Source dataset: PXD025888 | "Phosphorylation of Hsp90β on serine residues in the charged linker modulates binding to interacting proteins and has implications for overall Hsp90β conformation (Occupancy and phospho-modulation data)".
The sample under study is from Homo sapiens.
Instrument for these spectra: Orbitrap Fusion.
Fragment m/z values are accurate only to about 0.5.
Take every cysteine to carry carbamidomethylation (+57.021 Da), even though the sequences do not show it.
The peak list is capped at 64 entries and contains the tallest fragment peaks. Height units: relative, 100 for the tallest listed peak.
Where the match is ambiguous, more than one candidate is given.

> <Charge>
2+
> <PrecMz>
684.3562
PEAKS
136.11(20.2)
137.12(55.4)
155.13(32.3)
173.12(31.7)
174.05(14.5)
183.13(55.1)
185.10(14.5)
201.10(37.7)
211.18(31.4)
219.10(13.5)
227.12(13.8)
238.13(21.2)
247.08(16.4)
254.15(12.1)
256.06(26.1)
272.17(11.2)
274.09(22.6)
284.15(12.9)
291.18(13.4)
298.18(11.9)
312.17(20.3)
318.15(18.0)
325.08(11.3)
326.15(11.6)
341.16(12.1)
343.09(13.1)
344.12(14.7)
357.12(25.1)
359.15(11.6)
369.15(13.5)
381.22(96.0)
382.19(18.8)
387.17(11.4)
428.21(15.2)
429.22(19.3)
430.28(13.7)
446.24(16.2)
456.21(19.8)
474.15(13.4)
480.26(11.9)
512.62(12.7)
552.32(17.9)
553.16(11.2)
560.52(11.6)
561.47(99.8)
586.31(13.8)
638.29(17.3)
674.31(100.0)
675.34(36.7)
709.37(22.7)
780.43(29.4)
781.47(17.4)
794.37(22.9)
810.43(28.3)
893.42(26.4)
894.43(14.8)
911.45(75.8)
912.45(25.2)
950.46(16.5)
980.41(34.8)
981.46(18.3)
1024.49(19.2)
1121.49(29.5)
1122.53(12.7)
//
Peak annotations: 155.13 y1 +K[Label:13C(6)15N(2)], 318.15 y2 +Y, 446.24 y3 +Q, 674.31 y5 +PM, 810.43 y6 +K[Label:13C(6)15N(2)], 911.45 y7 +T, 456.21 y7(2+), 1024.49 y8 +L, 1121.49 y9 +P, 561.47 y9(2+), 247.08 b2 +MD, 344.12 b3 +P, 137.12 y1-18, 428.21 y3-18, 893.42 y7-18, 326.15 b3-18, 219.10 a2, 429.22 a4 or y3-17, 136.11 Y immonium, 894.43 y7-18 13C, 912.45 y7 13C, 1122.53 y9 13C
Top candidate: MDPLTK[Label:13C(6)15N(2)]PMQYK[Label:13C(6)15N(2)]
Confidence: almost certain, 99%
Next best: -
Modifications: a heavy SILAC label on K6 and a heavy SILAC label on K11
Chemical formula: C48[13C]12H98N10[15N]4O17S2
Calculated monoisotopic mass: 1366.6960 Da
Precursor error: +1.4 ppm
Cleavages seen: 8 of 10
Protein: Ubiquitin carboxyl-terminal hydrolase 15 (USP15, Q9Y4E8)
Residues: 483-493
Observed mass: 1366.698 Da